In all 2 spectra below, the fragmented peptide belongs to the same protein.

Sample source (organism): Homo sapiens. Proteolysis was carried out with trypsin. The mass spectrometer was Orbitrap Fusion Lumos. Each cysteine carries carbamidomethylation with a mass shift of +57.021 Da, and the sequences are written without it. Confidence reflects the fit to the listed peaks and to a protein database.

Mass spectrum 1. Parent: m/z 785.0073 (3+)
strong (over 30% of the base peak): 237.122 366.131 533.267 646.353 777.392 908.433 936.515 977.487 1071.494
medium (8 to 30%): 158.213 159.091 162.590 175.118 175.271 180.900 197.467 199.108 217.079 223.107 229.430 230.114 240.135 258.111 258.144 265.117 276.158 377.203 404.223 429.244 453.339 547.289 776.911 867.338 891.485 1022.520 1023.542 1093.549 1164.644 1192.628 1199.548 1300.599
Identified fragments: 175.118 -> y1+ +R | 404.223 -> y3+ +QT | 533.267 -> y4+ +E | 646.353 -> y5+ +L | 777.392 -> y6+ +M | 908.433 -> y7+ +M | 1071.494 -> y8+ +Y | 1199.548 -> y9+ +Q | 1300.599 -> y10+ +T | 265.117 -> b2+ +TY | 867.338 -> b7+ | 237.122 -> a2+ | 217.079 -> ES internal | 230.114 -> TQ internal | 159.091 -> imm(W)
Leading candidate: TYESEQEWTQYMMLEQTR - very high

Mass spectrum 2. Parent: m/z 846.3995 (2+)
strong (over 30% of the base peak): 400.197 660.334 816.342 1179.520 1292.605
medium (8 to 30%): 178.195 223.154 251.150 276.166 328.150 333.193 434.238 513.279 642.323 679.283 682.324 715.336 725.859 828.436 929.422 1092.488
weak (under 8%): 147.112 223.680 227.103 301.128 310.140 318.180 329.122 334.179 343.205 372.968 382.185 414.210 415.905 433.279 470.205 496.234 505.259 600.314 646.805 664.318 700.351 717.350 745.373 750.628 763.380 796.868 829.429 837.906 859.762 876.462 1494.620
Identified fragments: 276.166 -> y2+ +TR | 679.283 -> y5+ +NCE | 816.342 -> y6+ +H | 929.422 -> y7+ +L | 1092.488 -> y8+ +Y | 1179.520 -> y9+ +S | 1292.605 -> y10+ +L | 646.805 -> y10++ | 715.336 -> y11++ +H | 796.868 -> y12++ +Y | 400.197 -> b3+ +VYH | 513.279 -> b4+ +L | 600.314 -> b5+ +S | 763.380 -> b6+ +Y | 876.462 -> b7+ +L | 745.373 -> b6-H2O+ | 223.154 -> HL-CO internal | 251.150 -> HL internal | 301.128 -> YH internal | 414.210 -> YHL internal
Leading candidate: VYHLSYLHNCETR - very high

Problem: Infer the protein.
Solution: Rod cGMP-specific 3',5'-cyclic phosphodiesterase subunit alpha (PDE6A, P16499).

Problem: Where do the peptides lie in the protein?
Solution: VYHLSYLHNCETR (224-236), TYESEQEWTQYMMLEQTR (690-707).

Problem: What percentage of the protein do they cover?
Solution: Coverage by residue: 31 of 860 (4%).